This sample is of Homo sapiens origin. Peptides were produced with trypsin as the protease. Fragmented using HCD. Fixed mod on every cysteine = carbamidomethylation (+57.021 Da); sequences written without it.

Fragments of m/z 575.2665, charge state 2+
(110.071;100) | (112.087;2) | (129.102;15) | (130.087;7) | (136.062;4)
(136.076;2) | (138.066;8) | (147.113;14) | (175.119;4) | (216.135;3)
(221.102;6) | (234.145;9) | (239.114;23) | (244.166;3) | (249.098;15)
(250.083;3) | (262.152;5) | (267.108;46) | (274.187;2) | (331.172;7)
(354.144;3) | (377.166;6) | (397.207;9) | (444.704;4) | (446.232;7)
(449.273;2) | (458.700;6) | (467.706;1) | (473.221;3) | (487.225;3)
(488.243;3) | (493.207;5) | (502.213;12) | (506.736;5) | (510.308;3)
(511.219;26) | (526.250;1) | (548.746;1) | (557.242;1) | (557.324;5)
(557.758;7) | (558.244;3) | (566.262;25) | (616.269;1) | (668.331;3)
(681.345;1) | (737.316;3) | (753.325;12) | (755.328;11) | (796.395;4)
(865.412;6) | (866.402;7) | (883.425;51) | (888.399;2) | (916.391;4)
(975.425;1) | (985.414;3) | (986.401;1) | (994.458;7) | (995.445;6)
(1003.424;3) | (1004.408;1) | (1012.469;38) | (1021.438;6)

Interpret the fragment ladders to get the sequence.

Charge 2+ and m/z 575.2665 put the neutral mass of the precursor at 1148.518 Da.

The y ions, taken from the C-terminus, build up from water plus a proton (19.018):
y1 147.113: +128.095 = K
y2 234.145: +87.032 = S
y3 397.207: +163.062 = Y
y5 668.331: +271.124 = possibly D + R
y6 796.395: +128.064 = Q
y7 883.425: +87.030 = S
y8 1012.469: +129.044 = E
Between the last y ion and the whole peptide (MH+): 137.06 = H

b series, N-terminal residue first, counted from a proton (1.007):
b2 267.108: +266.101 = possibly E + H
b3 354.144: +87.036 = S
b(n) 753.325: +399.181 = an unassigned stretch
b(n) 916.391: +163.066 = Y
b(n) 1003.424: +87.033 = S
Between the last b ion and the whole peptide (MH+ - H2O): 128.09 = K

So far the sequence reads HESQ<271.124>YSK, with masses in place of the unread parts.

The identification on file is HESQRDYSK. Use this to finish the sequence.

271.124: RD, 271.128 by calculation
Its calculated mass is 1148.521 Da, and the precursor gives 1148.518.

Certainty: 0.99
Matched peaks: 110.071: H immonium | 112.087: R-17 immonium | 129.102: y1-18 | 130.087: y1-17 | 136.076: Y immonium | 147.113: y1 | 216.135: y2-18 | 234.145: y2 | 239.114: a2 | 249.098: b2-18 | 267.108: b2 | 354.144: b3 | 377.166: b6^2+ | 397.207: y3 | 458.700: b7^2+ | 487.225: int. SQRD | 493.207: b8-18^2+ | 502.213: b8^2+ | 506.736: y8^2+ | 566.262: p-18^2+ | 668.331: y5 | 753.325: b6 | 796.395: y6 | 865.412: y7-18 | 866.402: y7-17 | 883.425: y7 | 888.399: a7 | 916.391: b7 | 975.425: a8 | 985.414: b8-18 | 986.401: b8-17 | 994.458: y8-18 | 995.445: y8-17 | 1003.424: b8 | 1012.469: y8